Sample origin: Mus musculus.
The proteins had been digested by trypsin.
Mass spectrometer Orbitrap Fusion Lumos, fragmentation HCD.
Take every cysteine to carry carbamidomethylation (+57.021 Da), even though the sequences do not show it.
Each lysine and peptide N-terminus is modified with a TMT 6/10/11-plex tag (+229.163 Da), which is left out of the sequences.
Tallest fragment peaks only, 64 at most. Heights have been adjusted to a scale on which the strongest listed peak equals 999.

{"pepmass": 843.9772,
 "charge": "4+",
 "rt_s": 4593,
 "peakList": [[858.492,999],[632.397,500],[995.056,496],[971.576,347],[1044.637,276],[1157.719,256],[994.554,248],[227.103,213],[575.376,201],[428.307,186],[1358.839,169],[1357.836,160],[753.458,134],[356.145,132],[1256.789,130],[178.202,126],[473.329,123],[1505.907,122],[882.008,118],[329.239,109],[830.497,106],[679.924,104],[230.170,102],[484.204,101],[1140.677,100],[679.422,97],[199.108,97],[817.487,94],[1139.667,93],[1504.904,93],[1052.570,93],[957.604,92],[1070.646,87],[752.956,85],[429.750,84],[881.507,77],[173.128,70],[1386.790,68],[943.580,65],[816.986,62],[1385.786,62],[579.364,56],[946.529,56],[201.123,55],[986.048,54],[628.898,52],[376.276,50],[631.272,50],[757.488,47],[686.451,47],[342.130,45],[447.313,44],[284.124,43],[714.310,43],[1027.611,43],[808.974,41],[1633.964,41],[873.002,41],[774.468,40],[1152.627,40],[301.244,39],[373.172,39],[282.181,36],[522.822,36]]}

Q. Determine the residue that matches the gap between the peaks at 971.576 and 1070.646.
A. gap=99.070; residue=valine (V); residue mass=99.068

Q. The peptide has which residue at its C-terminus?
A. That is lysine (K).

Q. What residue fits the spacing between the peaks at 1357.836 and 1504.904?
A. The distance between the peaks is 147.068, which fits the residue mass of phenylalanine (F), 147.068.

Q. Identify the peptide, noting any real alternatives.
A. VVFGPELVSLDPEEQFTVLSLSAGRPK
Confidence: firm

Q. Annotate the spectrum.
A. y1 at 376.28, y2 at 473.33, y4 at 686.45, y5 at 757.49, y6(3+) at 282.18, y7 at 957.60, y8 at 1044.64, y8(2+) at 522.82, y9 at 1157.72, y9(2+) at 579.36, y10 at 1256.79, y10(2+) at 628.90, y11 at 1357.84, y11(2+) at 679.42, y12 at 1504.90, y12(2+) at 752.96, y13(2+) at 816.99, y14(2+) at 881.51, y16(2+) at 994.55, b1 at 329.24, b2 at 428.31, b3 at 575.38, b4 at 632.40, b6 at 858.49, b7 at 971.58, b8 at 1070.65, b11 at 1385.79, y8-17 at 1027.61, y14-17(2+) at 873.00, y16-17(2+) at 986.05, b9-18 at 1139.67, a1 at 301.24, a6 at 830.50, a7 at 943.58, SL-28 internal at 173.13, PE-28 internal at 199.11, SL internal at 201.12, PE internal at 227.10, GPE internal at 284.12, DPE internal at 342.13, PEE internal at 356.15, PEEQ internal at 484.20, PEEQF internal at 631.27, intact tag at 230.17, y11(2+) iso1 at 679.92, y12(2+) iso1 at 753.46, y13(2+) iso1 at 817.49, y14(2+) iso1 at 882.01, y16(2+) iso1 at 995.06, b9-18 iso1 at 1140.68, y11 iso1 at 1358.84, b11 iso1 at 1386.79, y12 iso1 at 1505.91

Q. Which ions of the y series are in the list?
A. y1, y2, y4, y5, y6, y7, y8, y9, y10, y11, y12, y13, y14 and y16.

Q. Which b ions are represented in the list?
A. b1, b2, b3, b4, b6, b7, b8 and b11.

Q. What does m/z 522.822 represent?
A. m/z 522.822 is due to y8(2+), that is, the last 8 residues (SLSAGRPK), charge 2+.